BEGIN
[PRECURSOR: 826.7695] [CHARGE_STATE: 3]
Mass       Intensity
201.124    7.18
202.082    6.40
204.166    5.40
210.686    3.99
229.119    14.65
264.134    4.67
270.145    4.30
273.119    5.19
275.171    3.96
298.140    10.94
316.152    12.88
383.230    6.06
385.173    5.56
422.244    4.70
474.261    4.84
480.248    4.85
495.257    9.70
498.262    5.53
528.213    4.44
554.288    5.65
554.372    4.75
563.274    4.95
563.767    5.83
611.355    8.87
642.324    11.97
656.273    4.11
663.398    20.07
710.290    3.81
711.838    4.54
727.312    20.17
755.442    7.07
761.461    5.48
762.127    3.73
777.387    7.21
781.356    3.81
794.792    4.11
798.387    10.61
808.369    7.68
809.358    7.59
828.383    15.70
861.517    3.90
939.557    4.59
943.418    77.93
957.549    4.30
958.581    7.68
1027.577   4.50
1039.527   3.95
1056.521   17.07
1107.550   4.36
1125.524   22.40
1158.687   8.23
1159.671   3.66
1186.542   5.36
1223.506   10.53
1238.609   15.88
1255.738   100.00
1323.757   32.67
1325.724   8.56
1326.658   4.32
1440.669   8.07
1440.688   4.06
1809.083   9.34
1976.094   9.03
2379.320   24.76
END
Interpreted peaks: 202.082 -> b2, 273.119 -> b3, 474.261 -> b5-98, 755.442 -> b8-98, 861.517 -> y7, 1158.687 -> y10, 1255.738 -> y11, 1809.083 -> y17-98, 1976.094 -> y18-98
Matches:
* NSAK[+4.0251]S[+79.9663]PLAAK[+4.0251]S[+79.9663]PPSLHLLEAFK[+4.0251] 90%
Mods: a SILAC label on K4, phosphorylation on S5, a SILAC label on K10, phosphorylation on S11 and a SILAC label on K22; Chemical formula: C105H162[2H]12N28O36P2; Calculated monoisotopic mass: 2477.2874 Da; Error: -0.3 ppm; Backbone bonds with an ion: 5 of 21; From protein: Centriole and centriolar satellite protein OFD1 (OFD1, O75665); Protein positions: 659-680; Species: Homo sapiens; Residues whose order the peaks leave open: N1-S2, K4-S11, P13-L15, H16-K22

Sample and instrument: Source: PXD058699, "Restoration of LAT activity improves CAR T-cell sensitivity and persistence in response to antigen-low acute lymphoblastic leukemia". The sample under study is from Homo sapiens. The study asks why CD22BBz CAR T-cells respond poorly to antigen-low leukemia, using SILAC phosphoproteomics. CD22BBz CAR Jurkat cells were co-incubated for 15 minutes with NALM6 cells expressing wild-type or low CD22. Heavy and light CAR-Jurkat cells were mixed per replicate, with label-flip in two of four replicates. The digestion used trypsin. The mass spectrometer used for acquisition was Q Exactive HF-X. The peak lists were processed by MaxQuant, which moves fragments of known charge to their 1+ m/z.